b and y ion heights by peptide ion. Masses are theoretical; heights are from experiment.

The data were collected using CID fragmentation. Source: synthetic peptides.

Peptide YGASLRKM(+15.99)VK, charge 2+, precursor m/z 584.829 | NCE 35
-----
1. 221.092  7 "b2"
2. 246.181  5 "y2"
3. 292.129  3 "b3"
4. 379.161  2 "b4"
5. 393.217  5 "y3"
6. 439.268  9 "y7^2"
7. 462.242  13 "b8^2"
8. 474.787  10 "y8^2"
9. 492.245  6 "b5"
10. 503.297  14 "y9^2"
11. 511.776  30 "b9^2"
12. 521.312  100 "y4"
13. 648.346  8 "b6"
14. 677.413  5 "y5"
15. 776.441  16 "b7"
16. 790.497  3 "y6"
17. 877.529  5 "y7"
18. 923.477  7 "b8"
19. 948.566  1 "y8"
20. 1005.587  2 "y9"
21. 1022.545  8 "b9"
-----

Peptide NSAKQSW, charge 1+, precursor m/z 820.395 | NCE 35
-----
1. 273.119  15 "b3"
2. 292.129  2 "y2"
3. 401.214  11 "b4"
4. 420.188  6 "y3"
5. 529.273  100 "b5"
6. 548.283  41 "y4"
7. 616.305  83 "b6"
8. 619.320  22 "y5"
9. 706.352  13 "y6"
-----

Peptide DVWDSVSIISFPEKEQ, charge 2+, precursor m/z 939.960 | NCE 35
-----
1. 401.182  2 "b3"
2. 404.214  6 "y3"
3. 516.209  2 "b4"
4. 533.257  1 "y4"
5. 545.793  1 "y9^2"
6. 603.241  3 "b5"
7. 630.309  100 "y5"
8. 638.843  2 "y11^2"
9. 702.309  8 "b6"
10. 739.872  2 "y13^2"
11. 777.378  30 "y6"
12. 789.341  6 "b7"
13. 802.404  2 "b14^2"
14. 832.912  27 "y14^2"
15. 864.410  55 "y7"
16. 866.925  33 "b15^2"
17. 882.446  5 "y15^2"
18. 902.425  13 "b8"
19. 977.494  29 "y8"
20. 1015.509  29 "b9"
21. 1090.578  7 "y9"
22. 1102.542  18 "b10"
23. 1177.610  22 "y10"
24. 1249.610  8 "b11"
25. 1276.678  3 "y11"
26. 1346.663  1 "b12"
27. 1363.710  5 "y12"
28. 1478.737  3 "y13"
29. 1603.800  4 "b14"
30. 1732.843  11 "b15"
-----

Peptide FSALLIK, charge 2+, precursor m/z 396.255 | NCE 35
-----
1. 147.113  6 "y1"
2. 235.108  38 "b2"
3. 260.197  6 "y2"
4. 306.145  3 "b3"
5. 373.281  8 "y3"
6. 419.229  2 "b4"
7. 486.365  12 "y4"
8. 532.313  5 "b5"
9. 557.402  100 "y5"
10. 644.434  45 "y6"
11. 645.397  18 "b6"
-----

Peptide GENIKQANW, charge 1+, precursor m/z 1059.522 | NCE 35
-----
1. 301.114  5 "b3"
2. 414.198  29 "b4"
3. 518.236  7 "y4"
4. 542.293  12 "b5"
5. 646.331  43 "y5"
6. 670.352  80 "b6"
7. 741.389  86 "b7"
8. 759.415  14 "y6"
9. 855.432  100 "b8"
10. 873.458  32 "y7"
-----

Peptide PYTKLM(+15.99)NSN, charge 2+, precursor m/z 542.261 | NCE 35
-----
1. 245.637  10 "b4^2"
2. 261.123  30 "b2"
3. 334.136  10 "y3"
4. 362.171  10 "b3"
5. 476.234  50 "b8^2"
6. 481.171  10 "y4"
7. 490.266  10 "b4"
8. 493.734  15 "y8^2"
9. 594.255  10 "y5"
10. 603.350  10 "b5"
11. 722.350  15 "y6"
12. 750.385  15 "b6"
13. 823.398  100 "y7"
14. 864.428  10 "b7"
15. 951.460  15 "b8"
16. 986.461  15 "y8"
-----

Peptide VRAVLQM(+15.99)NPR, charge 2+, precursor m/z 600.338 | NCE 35
-----
1. 175.119  8 "y1"
2. 256.177  46 "b2"
3. 270.187  8 "b5^2"
4. 272.172  46 "y2"
5. 327.214  12 "b3"
6. 386.215  19 "y3"
7. 387.700  8 "y6^2"
8. 426.282  23 "b4"
9. 464.755  8 "b8^2"
10. 472.753  8 "y8^2"
11. 513.282  15 "b9^2"
12. 533.250  65 "y4"
13. 539.366  50 "b5"
14. 550.803  31 "y9^2"
15. 661.309  35 "y5"
16. 667.425  31 "b6"
17. 774.393  50 "y6"
18. 814.460  27 "b7"
19. 873.461  27 "y7"
20. 928.503  88 "b8"
21. 944.498  100 "y8"
22. 1025.556  15 "b9"
-----

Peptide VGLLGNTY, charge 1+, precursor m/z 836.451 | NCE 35
-----
1. 270.181  14 "b3"
2. 283.129  10 "y2"
3. 383.265  29 "b4"
4. 397.172  10 "y3"
5. 440.287  33 "b5"
6. 454.193  14 "y4"
7. 554.330  71 "b6"
8. 567.277  86 "y5"
9. 655.377  100 "b7"
10. 680.361  62 "y6"
11. 737.383  14 "y7"
-----

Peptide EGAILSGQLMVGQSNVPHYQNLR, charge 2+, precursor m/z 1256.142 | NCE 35
-----
1. 371.193  1 "b4"
2. 402.246  3 "y3"
3. 484.277  2 "b5"
4. 530.305  4 "y4"
5. 571.309  2 "b6"
6. 678.344  2 "y11^2"
7. 693.368  7 "y5"
8. 756.389  4 "b8"
9. 821.910  2 "y14^2"
10. 830.427  5 "y6"
11. 869.473  8 "b9"
12. 878.452  5 "y15^2"
13. 909.962  2 "b18^2"
14. 927.480  100 "y7"
15. 942.481  5 "y16^2"
16. 1000.513  7 "b10"
17. 1014.508  10 "y18^2"
18. 1026.548  6 "y8"
19. 1055.523  9 "b20^2"
20. 1071.050  10 "y19^2"
21. 1099.582  13 "b11"
22. 1112.544  2 "b21^2"
23. 1127.592  13 "y20^2"
24. 1140.591  9 "y9"
25. 1156.603  4 "b12"
26. 1163.110  4 "y21^2"
27. 1191.621  25 "y22^2"
28. 1227.623  31 "y10"
29. 1284.662  2 "b13"
30. 1355.682  9 "y11"
31. 1371.694  3 "b14"
32. 1412.703  36 "y12"
33. 1485.737  5 "b15"
34. 1511.771  11 "y13"
35. 1584.805  16 "b16"
36. 1642.812  12 "y14"
37. 1681.858  2 "b17"
38. 1755.896  6 "y15"
39. 1818.917  7 "b18"
40. 1883.954  3 "y16"
41. 1940.976  2 "y17"
42. 1981.980  4 "b19"
-----

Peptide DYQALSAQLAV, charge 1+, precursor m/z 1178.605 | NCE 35
-----
1. 478.193  2 "b4"
2. 501.303  2 "y5"
3. 588.335  2 "y6"
4. 591.277  5 "b5"
5. 678.309  3 "b6"
6. 701.419  4 "y7"
7. 749.346  9 "b7"
8. 772.456  4 "y8"
9. 877.405  26 "b8"
10. 990.489  90 "b9"
11. 1061.526  100 "b10"
12. 1063.578  18 "y10"
-----

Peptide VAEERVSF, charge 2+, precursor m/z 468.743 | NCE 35
-----
1. 166.086  57 "y1"
2. 171.113  43 "b2"
3. 253.118  36 "y2"
4. 300.155  7 "b3"
5. 352.187  7 "y3"
6. 383.690  21 "y6^2"
7. 386.203  50 "b7^2"
8. 429.198  7 "b4"
9. 508.288  14 "y4"
10. 585.299  7 "b5"
11. 637.330  29 "y5"
12. 684.367  43 "b6"
13. 766.373  100 "y6"
14. 771.400  57 "b7"
15. 837.410  21 "y7"
-----